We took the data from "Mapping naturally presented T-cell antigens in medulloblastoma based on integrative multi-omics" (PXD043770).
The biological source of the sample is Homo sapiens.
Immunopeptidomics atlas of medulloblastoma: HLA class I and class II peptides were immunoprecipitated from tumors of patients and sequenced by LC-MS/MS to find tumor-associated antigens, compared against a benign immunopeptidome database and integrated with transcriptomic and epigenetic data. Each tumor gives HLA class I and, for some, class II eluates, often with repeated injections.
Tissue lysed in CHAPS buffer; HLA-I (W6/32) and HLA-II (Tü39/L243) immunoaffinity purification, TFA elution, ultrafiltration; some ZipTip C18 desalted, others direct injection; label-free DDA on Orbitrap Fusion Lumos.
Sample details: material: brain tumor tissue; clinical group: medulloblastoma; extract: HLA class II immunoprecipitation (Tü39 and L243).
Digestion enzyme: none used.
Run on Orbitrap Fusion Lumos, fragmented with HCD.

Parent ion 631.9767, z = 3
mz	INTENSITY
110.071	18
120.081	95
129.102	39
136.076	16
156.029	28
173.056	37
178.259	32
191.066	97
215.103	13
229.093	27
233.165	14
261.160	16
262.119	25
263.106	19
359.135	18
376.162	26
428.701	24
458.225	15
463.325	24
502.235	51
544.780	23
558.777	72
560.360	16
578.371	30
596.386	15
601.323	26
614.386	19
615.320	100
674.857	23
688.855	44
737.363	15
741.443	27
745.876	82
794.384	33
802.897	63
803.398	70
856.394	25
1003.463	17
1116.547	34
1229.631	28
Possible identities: {"DDKVNFHFILFNNVDG": 0.99}
Chemical formula: C87H124N22O26
Error: +1.3 ppm
Bonds covered: 9 of 15
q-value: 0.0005
Source protein: Ubiquitin carboxyl-terminal hydrolase isozyme L1 (UCHL1, P09936)
Observed mass: 1892.908 Da
Explained peaks:
615.320,b(10)++
191.066,y(2)+
120.081,imm. F
745.876,b(12)++
558.777,b(9)++
803.398,b(13)++ 13C
802.897,b(13)++
502.235,b(8)++
688.855,b(11)++
173.056,y(2)-H2O+
1116.547,b(9)+
794.384,b(13)-NH3++
1229.631,b(10)+
229.093,int NN
376.162,int FNN
262.119,int NF
856.394,b(7)+
428.701,b(7)++
110.071,imm. H
1003.463,b(8)+
261.160,int FI
737.363,b(12)-NH3++
458.225,b(4)+
233.165,int FI-CO
215.103,int VD